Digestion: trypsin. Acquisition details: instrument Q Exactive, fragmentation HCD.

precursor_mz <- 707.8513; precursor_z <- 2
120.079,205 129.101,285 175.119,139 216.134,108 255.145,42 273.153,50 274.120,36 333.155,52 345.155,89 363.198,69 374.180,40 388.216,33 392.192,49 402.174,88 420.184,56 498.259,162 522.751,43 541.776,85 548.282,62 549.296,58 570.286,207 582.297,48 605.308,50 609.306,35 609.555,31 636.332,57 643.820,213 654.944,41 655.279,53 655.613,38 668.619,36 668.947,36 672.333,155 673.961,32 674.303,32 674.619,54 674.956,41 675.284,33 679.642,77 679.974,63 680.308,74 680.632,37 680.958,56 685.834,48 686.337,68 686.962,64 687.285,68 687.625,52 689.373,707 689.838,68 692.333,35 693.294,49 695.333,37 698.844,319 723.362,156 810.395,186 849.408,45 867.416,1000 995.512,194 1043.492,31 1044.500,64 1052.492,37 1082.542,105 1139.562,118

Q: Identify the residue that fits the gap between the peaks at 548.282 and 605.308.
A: The gap amounts to 57.026; the matching residue is glycine (G) at residue mass 57.021.

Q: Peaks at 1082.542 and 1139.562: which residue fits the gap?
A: Peak-to-peak difference 57.020; matches glycine (G), residue mass 57.021.

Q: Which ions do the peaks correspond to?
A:
m/z 175.119: y1
m/z 363.198: y3
m/z 549.296: y5
m/z 636.332: y6
m/z 723.362: y7
m/z 810.395: y8
m/z 867.416: y9
m/z 995.512: y10
m/z 498.259: y10++
m/z 1082.542: y11
m/z 541.776: y11++
m/z 1139.562: y12
m/z 570.286: y12++
m/z 643.820: y13++
m/z 672.333: y14++
m/z 333.155: b4
m/z 420.184: b5
m/z 548.282: b6
m/z 605.308: b7
m/z 692.333: b8
m/z 1052.492: b12
m/z 849.408: y9-H2O
m/z 402.174: b5-H2O
m/z 392.192: a5
m/z 698.844: precursor-H2O++
m/z 216.134: SK internal
m/z 255.145: GSK-H2O internal
m/z 273.153: GSK internal
m/z 120.079: imm F

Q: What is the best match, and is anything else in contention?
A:
1. AGFGSKGSSSSVTSR, very strong

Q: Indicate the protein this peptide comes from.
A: Desmin (DES, P17661), residues 38 to 52.

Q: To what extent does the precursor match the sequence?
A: Using the theoretical m/z of 707.8497, one obtains an error of +2.3 ppm.